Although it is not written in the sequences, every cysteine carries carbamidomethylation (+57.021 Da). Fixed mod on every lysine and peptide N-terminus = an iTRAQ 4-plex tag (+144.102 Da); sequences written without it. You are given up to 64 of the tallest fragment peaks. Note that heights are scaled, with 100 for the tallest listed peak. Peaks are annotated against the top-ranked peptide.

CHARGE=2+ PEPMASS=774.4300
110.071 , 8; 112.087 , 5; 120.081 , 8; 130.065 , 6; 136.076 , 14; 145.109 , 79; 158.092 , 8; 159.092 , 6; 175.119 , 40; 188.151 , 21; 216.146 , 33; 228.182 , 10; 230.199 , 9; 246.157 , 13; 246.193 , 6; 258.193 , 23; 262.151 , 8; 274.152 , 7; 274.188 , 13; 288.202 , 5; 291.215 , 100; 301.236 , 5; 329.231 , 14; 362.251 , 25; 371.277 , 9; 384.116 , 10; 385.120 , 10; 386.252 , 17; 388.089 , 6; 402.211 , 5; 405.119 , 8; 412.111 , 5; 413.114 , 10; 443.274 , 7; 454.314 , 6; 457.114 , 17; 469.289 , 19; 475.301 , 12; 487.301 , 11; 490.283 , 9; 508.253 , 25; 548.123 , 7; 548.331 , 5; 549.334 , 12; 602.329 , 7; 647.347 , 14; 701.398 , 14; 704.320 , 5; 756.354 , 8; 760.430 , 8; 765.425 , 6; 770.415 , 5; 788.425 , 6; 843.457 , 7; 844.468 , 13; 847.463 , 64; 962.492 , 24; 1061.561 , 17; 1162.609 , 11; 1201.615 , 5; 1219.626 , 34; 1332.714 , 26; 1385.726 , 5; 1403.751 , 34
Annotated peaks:
175.12 → y1
262.15 → y2
647.35 → y6
760.43 → y7
847.46 → y8
962.49 → y9
1061.56 → y10
1162.61 → y11
1219.63 → y12
1332.71 → y13
216.15 → b1
329.23 → b2
386.25 → b3
487.30 → b4
701.40 → b6
788.43 → b7
158.09 → y1-NH3
1201.62 → y12-H2O
469.29 → b4-H2O
770.42 → b7-H2O
188.15 → a1
301.24 → a2
765.43 → precursor-H2O^2+
112.09 → imm R-NH3
145.11 → cleaved tag
Best match: ALGTVDSIGSQLSR
Estimated confidence: 99%
Molecular formula: C62[13C]3H114N19[15N]O23
Precursor error: +1.1 ppm
Matched intensity: 50%
Cleavages seen: 10 of 13
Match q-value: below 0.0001
Source protein: Solute carrier family 35 member F2 (Slc35f2, Q7TML3)
Position in protein: 16-29
Species: Mus musculus
Precursor neutral mass: 1546.845 Da
Stretches of unproven order: G9-L12

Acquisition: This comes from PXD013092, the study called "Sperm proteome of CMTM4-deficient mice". The specimen is from Mus musculus. Sample conditions: material: sperm; itraq mix: Cmtm4 knockout and wild type. Proteolytic enzyme: trypsin. Instrument = Q Exactive.